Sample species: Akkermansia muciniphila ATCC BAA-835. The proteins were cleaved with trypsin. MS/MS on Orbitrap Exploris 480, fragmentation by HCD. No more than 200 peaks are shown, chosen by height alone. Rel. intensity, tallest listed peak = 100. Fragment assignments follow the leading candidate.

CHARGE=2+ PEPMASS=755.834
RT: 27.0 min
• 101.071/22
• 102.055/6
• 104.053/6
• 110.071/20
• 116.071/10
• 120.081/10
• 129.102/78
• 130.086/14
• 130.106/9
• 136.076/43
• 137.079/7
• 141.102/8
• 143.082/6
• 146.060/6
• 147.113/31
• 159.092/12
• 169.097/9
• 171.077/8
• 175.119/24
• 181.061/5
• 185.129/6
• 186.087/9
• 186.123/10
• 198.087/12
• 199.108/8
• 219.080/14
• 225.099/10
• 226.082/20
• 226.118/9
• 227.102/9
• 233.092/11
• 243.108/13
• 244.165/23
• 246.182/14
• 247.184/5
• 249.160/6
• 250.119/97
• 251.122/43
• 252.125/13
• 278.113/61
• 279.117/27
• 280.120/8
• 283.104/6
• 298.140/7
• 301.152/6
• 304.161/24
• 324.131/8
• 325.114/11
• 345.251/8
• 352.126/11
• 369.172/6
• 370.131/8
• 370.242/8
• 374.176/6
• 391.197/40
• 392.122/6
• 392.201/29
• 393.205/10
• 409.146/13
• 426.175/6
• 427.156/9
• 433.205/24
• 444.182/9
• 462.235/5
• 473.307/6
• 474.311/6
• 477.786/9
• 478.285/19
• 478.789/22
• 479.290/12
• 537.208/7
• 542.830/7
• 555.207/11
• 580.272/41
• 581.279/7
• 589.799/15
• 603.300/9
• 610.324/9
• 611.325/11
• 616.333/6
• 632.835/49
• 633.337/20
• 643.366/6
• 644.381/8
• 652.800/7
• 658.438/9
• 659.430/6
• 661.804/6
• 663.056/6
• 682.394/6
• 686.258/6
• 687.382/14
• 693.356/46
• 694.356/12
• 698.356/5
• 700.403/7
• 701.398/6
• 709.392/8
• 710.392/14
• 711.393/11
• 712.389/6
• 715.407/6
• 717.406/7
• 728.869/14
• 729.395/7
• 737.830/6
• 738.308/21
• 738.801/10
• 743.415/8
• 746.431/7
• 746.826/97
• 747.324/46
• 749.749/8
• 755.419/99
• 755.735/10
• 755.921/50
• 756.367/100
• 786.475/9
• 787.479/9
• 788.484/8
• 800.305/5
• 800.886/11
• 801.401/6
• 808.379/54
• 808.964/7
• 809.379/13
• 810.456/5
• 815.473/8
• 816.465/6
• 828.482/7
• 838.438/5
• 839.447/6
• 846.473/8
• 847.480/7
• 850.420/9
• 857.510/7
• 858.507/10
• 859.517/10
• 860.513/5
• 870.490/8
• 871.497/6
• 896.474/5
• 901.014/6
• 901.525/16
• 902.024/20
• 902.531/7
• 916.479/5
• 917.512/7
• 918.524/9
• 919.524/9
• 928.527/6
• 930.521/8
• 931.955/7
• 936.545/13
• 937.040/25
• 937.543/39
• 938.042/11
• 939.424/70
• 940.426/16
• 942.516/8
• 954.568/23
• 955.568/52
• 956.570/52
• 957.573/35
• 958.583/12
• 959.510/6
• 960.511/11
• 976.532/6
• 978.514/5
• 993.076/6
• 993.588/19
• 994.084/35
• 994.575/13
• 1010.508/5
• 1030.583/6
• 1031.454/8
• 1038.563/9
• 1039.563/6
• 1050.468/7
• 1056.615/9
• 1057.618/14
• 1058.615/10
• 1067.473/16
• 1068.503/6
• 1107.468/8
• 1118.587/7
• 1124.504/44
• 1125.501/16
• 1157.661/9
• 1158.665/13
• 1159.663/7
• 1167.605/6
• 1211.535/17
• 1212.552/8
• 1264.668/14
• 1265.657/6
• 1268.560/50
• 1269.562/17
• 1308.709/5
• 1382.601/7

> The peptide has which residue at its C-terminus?
R (arginine).

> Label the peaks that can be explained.
175.119 (y1) | 304.161 (y2) | 433.205 (y3) | 580.272 (y4) | 693.356 (y5) | 808.379 (y6) | 939.424 (y7) | 1067.473 (y8) | 1124.504 (y9) | 1211.535 (y10) | 1268.560 (y11) | 1382.601 (y12) | 243.108 (b2) | 444.182 (b5) | 1107.468 (y9-17) | 225.099 (b2-18) | 226.082 (b2-17) | 283.104 (b3-17) | 426.175 (b5-18) | 427.156 (b5-17) | 686.258 (b7-17) | 800.305 (b8-18) | 101.071 (a1) | 746.826 (precursor-18^2+) | 102.055 (imm E) | 104.053 (imm M) | 120.081 (imm F) | 581.279 (y4 isotope) | 694.356 (y5 isotope) | 747.324 (precursor-18^2+ isotope) | 809.379 (y6 isotope) | 940.426 (y7 isotope) | 1125.501 (y9 isotope) | 1269.562 (y11 isotope)

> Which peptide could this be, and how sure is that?
  QNGSGQMDLFEER 99%